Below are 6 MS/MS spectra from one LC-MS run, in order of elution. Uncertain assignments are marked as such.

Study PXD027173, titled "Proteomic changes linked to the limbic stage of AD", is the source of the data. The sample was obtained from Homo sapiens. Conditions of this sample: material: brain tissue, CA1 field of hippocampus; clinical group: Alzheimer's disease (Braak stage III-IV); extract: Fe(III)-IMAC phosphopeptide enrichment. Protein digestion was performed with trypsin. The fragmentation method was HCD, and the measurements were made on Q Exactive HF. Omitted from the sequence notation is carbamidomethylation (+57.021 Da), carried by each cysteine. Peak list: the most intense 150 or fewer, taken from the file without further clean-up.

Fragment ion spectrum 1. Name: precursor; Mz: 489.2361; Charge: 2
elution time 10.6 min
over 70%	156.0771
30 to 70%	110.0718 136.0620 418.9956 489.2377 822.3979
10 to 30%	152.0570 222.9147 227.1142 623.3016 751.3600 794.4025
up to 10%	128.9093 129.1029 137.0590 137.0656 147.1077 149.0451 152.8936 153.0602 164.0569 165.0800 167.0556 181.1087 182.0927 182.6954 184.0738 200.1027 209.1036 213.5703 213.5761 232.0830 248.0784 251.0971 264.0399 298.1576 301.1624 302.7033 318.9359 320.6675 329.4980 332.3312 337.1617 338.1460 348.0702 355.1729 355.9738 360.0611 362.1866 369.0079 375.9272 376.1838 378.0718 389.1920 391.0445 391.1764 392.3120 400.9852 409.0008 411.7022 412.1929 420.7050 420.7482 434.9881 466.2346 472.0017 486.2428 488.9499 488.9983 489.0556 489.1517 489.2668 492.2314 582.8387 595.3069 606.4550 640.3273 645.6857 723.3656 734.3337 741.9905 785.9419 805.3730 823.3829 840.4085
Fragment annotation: 156.0771 -> y1; 227.1142 -> y2; 355.1729 -> y3; 492.2314 -> y4; 301.1624 -> b3; 486.2428 -> b5; 623.3016 -> b6; 751.3600 -> b7; 376.1838 -> b7^2; 822.3979 -> b8; 411.7022 -> b8^2; 209.1036 -> y2-18; 337.1617 -> y3-18; 338.1460 -> y3-17; 734.3337 -> b7-17; 805.3730 -> b8-17; 595.3069 -> a6; 723.3656 -> a7; 794.4025 -> a8; 489.2377 -> p^2; 200.1027 -> int QA; 110.0718 -> imm H
ID: GSRGQHQAH
ID confidence: 0.98
Molecular formula: C38H60N18O13
Observed mass: 976.458 Da
Cleavage: one end was not made by the enzyme

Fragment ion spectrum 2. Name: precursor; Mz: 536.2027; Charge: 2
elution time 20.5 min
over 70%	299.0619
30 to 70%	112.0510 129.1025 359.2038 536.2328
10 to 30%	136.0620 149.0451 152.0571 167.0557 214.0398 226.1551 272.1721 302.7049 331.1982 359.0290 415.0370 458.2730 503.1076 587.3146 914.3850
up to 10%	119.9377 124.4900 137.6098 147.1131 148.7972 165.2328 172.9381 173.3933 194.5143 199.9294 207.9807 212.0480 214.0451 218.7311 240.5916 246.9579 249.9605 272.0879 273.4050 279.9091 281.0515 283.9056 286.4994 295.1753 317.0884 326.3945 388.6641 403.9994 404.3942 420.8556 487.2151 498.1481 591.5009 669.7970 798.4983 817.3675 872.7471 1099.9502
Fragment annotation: 272.1721 -> y2; 359.2038 -> y3; 458.2730 -> y4; 587.3146 -> y5; 817.3675 -> y7; 272.0879 -> b3-98; 487.2151 -> p-98^2
ID: SS[Phospho]DDEVSPR
ID confidence: 0.55
Other candidates: S[Phospho]SDDEVSPR, probability 0.40
Same sequence; the site is what is uncertain.
Observed mass: 1070.391 Da

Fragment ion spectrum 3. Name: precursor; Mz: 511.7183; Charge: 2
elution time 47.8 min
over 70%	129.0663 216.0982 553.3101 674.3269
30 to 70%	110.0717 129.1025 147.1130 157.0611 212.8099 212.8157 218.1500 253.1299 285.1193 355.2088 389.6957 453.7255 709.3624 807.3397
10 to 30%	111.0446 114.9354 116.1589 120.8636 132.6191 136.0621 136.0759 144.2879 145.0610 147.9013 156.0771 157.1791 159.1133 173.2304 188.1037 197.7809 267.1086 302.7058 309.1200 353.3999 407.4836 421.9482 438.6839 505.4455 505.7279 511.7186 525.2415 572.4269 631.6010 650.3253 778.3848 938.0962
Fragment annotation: 147.1130 -> y1; 218.1500 -> y2; 355.2088 -> y3; 553.3101 -> y5; 807.3397 -> y7; 129.0663 -> b2; 216.0982 -> b3; 129.1025 -> y1-18; 709.3624 -> y7-98; 438.6839 -> y8-18^2; 285.1193 -> b4-18; 188.1037 -> a3; 511.7186 -> p^2; 110.0717 -> imm H
ID: AGSSS[Phospho]PTHAK
ID confidence: 0.80
Other candidates: AGSS[Phospho]SPTHAK, probability 0.15
Same sequence; the site is what is uncertain.
Observed mass: 1021.422 Da

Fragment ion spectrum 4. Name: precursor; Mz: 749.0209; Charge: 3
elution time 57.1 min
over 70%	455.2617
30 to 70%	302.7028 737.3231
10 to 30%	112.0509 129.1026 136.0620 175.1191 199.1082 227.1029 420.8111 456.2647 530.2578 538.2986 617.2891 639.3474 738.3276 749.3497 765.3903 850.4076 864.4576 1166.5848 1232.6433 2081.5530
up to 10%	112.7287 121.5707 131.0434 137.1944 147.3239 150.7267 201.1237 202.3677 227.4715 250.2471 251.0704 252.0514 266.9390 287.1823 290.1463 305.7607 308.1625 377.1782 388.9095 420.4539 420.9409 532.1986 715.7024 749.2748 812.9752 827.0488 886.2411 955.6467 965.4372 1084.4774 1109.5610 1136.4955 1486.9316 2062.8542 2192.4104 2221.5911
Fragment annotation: 455.2617 -> y4; 737.3231 -> y6; 850.4076 -> y7; 965.4372 -> y8; 1136.4955 -> y10; 227.1029 -> b2; 765.3903 -> b7; 864.4576 -> b8; 1109.5610 -> b11; 1166.5848 -> b12; 129.1026 -> y1-18; 538.2986 -> y5-98; 639.3474 -> y6-98; 199.1082 -> a2; 456.2647 -> y4 isotope; 738.3276 -> y6 isotope
ID: PEEGRPVVSGTGNDITT[Phospho]PPNK
ID confidence: 0.95
Molecular formula: C91H150N27O37P
Observed mass: 2244.041 Da

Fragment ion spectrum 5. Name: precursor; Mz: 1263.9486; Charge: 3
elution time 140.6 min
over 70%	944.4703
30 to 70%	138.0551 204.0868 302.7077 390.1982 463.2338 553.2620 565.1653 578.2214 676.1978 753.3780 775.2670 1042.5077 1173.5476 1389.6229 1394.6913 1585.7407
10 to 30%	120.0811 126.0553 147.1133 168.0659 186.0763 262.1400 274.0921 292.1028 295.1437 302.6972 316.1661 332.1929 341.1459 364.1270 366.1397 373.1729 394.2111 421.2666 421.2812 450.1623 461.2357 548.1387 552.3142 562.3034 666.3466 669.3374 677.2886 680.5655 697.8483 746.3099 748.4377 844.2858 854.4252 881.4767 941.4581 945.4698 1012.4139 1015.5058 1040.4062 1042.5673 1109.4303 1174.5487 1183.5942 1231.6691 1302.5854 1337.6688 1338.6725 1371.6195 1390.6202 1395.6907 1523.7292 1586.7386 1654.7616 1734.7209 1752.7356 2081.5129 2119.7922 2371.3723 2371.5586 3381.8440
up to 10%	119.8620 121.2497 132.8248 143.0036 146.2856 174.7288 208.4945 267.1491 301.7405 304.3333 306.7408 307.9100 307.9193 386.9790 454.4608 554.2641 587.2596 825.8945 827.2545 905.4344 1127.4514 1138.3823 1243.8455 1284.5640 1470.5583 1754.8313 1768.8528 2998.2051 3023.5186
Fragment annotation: 147.1133 -> y1; 332.1929 -> y3; 461.2357 -> y4; 944.4703 -> y9; 1015.5058 -> y10; 1183.5942 -> y12; 1337.6688 -> y14; 669.3374 -> y14^2; 1394.6913 -> y15; 697.8483 -> y15^2; 1523.7292 -> y16; 295.1437 -> b2; 394.2111 -> b3; 463.2338 -> b4-98; 562.3034 -> b5-98; 1042.5673 -> b10-98; 267.1491 -> a2; 341.1459 -> int EGPG; 364.1270 -> int S[Phospho]VP; 366.1397 -> int VS[Phospho]V; 373.1729 -> int LN[Deamidated]GS; 552.3142 -> int PGNVLA; 120.0811 -> imm F; 945.4698 -> y9 isotope; 1338.6725 -> y14 isotope; 1395.6907 -> y15 isotope
ID: FFVS[Phospho]VPGNVLATLN[Deamidated]GSVLDSPAEGPGPAAPASEVEGQK
ID confidence: 0.35
Other candidates: FFVSVPGNVLATLNGSVLDS[Phospho]PAEGPGPAAPASEVEGQK selected as M+1, probability 0.25; FFVS[Phospho]VPGNVLATLNGSVLDSPAEGPGPAAPASEVEGQK selected as M+1, probability 0.15; FFVSVPGNVLAT[Phospho]LNGSVLDSPAEGPGPAAPASEVEGQK selected as M+1, probability 0.10; none of these, probability 0.15
Observed mass: 3788.824 Da

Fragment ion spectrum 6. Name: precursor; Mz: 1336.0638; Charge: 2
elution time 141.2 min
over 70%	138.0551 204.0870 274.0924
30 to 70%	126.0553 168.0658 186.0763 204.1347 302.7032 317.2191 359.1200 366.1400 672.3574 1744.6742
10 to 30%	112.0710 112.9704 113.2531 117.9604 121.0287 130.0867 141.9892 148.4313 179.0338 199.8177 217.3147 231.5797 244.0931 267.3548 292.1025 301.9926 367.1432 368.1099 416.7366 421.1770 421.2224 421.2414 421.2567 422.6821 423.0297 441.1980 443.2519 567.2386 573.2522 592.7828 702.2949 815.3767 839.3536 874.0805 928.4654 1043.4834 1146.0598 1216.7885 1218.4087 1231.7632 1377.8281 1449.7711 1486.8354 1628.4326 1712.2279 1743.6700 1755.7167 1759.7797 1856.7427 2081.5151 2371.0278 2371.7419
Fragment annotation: 204.1347 -> y2; 317.2191 -> y3; 672.3574 -> y6; 839.3536 -> y7; 1743.6700 -> y15; 1856.7427 -> y16; 244.0931 -> b2; 359.1200 -> b3; 573.2522 -> b5; 702.2949 -> b6; 815.3767 -> b7; 928.4654 -> b8; 1043.4834 -> b9; 130.0867 -> y1-17; 1744.6742 -> y15 isotope
ID: NEDLTELLN[Deamidated]GMDEELDS[Phospho]PEELGK
ID confidence: 0.90
Molecular formula: C107H172N25O50PS
Observed mass: 2670.113 Da